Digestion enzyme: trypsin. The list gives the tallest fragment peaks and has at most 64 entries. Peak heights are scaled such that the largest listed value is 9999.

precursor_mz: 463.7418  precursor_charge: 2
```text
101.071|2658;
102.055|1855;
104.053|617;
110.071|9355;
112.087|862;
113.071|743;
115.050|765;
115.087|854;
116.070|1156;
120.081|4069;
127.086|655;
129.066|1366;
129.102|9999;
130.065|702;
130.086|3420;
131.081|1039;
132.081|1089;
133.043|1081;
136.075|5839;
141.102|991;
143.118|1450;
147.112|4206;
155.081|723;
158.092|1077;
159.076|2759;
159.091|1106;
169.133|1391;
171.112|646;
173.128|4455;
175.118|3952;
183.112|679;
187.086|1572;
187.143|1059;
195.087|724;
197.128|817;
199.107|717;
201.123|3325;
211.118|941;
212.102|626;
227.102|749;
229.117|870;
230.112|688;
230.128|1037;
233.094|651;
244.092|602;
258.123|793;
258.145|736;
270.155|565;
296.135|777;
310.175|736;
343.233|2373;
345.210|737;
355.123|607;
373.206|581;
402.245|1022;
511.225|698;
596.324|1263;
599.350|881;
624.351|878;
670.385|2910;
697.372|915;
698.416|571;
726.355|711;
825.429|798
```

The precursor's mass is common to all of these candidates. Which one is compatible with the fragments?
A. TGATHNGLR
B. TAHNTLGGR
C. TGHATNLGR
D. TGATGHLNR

TGATGHLNR (D).

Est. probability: 99%
Peak annotations:
mz,ion
110.071,immonium H
112.087,immonium R-NH3
131.081,a(2)
158.092,y(1)-NH3
159.076,b(2)
175.118,y(1)
212.102,b(3)-H2O
230.112,b(3)
270.155,y(4)(2+)
296.135,int(TGH)
402.245,y(3)
596.324,y(5)
697.372,y(6)
825.429,y(8)